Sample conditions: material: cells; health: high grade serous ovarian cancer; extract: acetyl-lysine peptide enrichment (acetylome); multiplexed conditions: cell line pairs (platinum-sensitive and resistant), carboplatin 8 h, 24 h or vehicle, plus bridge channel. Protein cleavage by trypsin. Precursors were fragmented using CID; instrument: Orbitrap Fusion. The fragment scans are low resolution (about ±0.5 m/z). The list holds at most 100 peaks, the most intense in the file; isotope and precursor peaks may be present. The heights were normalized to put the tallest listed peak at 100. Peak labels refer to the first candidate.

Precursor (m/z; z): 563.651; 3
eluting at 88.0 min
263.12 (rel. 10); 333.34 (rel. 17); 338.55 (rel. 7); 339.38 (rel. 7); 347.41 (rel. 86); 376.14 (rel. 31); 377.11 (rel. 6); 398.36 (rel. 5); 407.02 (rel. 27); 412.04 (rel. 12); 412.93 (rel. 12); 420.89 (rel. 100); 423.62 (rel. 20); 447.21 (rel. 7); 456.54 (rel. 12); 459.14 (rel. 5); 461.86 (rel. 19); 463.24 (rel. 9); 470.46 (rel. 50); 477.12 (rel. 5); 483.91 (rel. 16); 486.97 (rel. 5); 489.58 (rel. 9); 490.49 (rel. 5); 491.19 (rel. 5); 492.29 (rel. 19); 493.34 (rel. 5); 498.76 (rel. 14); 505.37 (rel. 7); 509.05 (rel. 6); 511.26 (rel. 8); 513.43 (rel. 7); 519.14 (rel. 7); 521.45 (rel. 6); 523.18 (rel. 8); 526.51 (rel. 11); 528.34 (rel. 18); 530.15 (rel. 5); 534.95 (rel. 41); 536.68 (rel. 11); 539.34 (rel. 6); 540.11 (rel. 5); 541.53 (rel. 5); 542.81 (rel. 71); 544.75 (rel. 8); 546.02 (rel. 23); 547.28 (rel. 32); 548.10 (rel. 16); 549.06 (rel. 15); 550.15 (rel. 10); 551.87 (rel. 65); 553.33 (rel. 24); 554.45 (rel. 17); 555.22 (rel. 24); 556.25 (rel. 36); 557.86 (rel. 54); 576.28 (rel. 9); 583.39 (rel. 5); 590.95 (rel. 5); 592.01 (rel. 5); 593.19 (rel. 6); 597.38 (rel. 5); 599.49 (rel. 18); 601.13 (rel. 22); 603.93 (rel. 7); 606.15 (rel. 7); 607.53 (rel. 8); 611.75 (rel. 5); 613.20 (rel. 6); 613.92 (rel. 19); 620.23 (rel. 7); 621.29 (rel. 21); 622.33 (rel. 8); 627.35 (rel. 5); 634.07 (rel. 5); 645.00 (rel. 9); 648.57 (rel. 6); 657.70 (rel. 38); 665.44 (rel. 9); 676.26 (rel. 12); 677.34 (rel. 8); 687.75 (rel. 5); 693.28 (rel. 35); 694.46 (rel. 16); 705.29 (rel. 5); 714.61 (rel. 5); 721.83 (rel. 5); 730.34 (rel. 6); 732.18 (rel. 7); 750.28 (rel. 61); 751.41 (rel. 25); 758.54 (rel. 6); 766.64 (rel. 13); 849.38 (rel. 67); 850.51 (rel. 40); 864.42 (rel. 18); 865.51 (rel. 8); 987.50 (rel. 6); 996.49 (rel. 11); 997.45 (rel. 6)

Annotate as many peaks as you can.
492.29 (y3 +FK[+42.0106]R), 621.29 (y4 +E), 750.28 (y5 +E), 376.14 (y5^2), 849.38 (y6 +V), 996.49 (y7 +F), 498.76 (y7^2), 556.25 (b3 +[+229.1629]-LVN), 693.28 (b4 +H), 347.41 (b4^2), 420.89 (b5^2 +F), 470.46 (b6^2 +V), 534.95 (b7^2 +E), 599.49 (b8^2 +E), 528.34 (a3), 557.86 (p-H2O^3), 493.34 (y3 13C), 622.33 (y4 13C), 694.46 (b4 13C), 751.41 (y5 13C), 850.51 (y6 13C), 997.45 (y7 13C)

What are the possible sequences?
[+229.1629]-LVNHFVEEFK[+42.0106]R (90%)